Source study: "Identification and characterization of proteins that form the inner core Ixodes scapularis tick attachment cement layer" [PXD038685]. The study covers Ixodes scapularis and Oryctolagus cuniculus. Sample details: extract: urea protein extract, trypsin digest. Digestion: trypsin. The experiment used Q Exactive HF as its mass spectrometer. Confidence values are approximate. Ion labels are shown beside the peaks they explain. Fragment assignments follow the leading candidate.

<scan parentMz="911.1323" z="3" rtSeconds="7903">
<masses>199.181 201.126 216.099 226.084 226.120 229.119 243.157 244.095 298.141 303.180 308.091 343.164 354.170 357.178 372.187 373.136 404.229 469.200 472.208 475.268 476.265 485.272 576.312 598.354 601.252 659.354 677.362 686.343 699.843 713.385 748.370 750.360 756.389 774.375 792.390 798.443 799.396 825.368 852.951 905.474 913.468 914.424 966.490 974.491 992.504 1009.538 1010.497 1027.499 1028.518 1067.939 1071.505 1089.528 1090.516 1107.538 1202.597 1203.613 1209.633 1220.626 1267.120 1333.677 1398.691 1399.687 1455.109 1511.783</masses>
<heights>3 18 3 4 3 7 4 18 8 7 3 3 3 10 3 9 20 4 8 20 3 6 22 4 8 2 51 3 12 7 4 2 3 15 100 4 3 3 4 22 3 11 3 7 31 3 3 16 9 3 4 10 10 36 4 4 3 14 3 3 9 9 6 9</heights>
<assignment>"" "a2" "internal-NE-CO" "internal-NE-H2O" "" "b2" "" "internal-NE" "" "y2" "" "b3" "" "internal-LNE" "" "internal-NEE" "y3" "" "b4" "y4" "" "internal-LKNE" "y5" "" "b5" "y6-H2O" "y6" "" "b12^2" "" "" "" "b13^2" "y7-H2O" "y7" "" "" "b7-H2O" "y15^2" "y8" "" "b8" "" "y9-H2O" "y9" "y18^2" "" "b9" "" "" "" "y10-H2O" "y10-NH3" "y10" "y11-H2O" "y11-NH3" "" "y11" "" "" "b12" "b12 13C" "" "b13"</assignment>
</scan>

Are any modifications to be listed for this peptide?
Negative.

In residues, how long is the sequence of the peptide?
Residues: 24.

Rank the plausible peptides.
DLNEELEALKNELLDSLDTTATQR
Est. probability: 0.99